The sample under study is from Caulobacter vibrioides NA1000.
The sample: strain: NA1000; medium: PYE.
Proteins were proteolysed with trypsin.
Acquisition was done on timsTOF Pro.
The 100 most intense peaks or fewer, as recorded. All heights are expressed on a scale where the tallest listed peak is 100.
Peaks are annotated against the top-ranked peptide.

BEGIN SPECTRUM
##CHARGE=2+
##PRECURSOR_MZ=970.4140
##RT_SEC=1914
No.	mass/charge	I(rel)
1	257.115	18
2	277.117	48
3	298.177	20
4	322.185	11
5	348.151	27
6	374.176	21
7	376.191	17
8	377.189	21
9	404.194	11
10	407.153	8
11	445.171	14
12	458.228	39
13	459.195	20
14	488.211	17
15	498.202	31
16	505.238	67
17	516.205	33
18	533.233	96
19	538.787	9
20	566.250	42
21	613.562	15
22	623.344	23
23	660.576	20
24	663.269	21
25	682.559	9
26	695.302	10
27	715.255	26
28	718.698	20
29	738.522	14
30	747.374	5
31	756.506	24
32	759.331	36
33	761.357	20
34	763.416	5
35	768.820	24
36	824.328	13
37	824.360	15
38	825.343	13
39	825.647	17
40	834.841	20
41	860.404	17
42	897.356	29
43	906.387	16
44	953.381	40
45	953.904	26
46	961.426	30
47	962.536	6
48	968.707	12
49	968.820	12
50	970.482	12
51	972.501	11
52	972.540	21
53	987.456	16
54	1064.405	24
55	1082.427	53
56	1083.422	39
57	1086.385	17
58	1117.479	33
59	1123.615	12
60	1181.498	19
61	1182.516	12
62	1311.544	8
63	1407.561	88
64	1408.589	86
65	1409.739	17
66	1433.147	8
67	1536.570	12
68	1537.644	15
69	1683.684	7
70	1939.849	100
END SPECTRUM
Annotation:
322.185	y2
404.194	b4
505.238	a5
516.205	b5-NH3
533.233	b5
566.250	y4
695.302	y5
759.331	b7
768.820	y12++
824.328	y6
906.387	y14++
953.381	y7
961.426	parent-H2O++
987.456	b9
1064.405	y8-H2O
1082.427	y8
1083.422	y8 M+1
1181.498	y9
1683.684	y13
Proposed sequence: AGQFEPEVEEEEEDFR (0.99)
Backbone bonds with an ion: 11 of 15 | Protein: Conserved hypothetical cytosolic protein (CCNA_03401, A0A0H3CET9) | Organism: Caulobacter vibrioides | Specificity: one end was not made by the enzyme